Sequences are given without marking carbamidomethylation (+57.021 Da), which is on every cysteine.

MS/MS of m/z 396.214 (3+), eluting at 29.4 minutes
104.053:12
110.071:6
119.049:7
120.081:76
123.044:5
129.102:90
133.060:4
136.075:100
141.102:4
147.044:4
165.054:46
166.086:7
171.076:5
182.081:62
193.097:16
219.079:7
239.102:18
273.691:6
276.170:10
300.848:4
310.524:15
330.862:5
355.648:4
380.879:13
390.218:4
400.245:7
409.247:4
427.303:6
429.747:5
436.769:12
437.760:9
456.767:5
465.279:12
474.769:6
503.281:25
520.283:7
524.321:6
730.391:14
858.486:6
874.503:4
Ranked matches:
1. FKKGLKDMGY: 0.99
Elemental formula: C55H87N13O14S
Intensity explained: 51%
Backbone bonds with an ion: 5 of 9
Source protein: Double-stranded RNA-specific adenosine deaminase (ADAR, P55265)
Taxon: Homo sapiens
Residues the ladder does not order: K3-D7
Peaks accounted for:
- 104.053: immonium M
- 120.081: immonium F
- 136.075: immonium Y
- 182.081: y1
- 239.102: y2
- 276.170: b2
- 400.245: b7-18^2
- 409.247: b7^2
- 427.303: int(KKGL)
- 474.769: b8^2
- 503.281: b9^2
- 520.283: y9^2

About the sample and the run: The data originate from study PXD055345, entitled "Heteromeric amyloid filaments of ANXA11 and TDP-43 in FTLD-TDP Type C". Sample source (organism): Homo sapiens. Sample conditions: material: prefrontal cortex, sarkosyl-insoluble filament extract; clinical group: FTLD-TDP type C; extract: sarkosyl-insoluble, chymotrypsin digest; fraction: 1. Enzyme: chymotrypsin. MS/MS on Q Exactive Plus, fragmentation by HCD.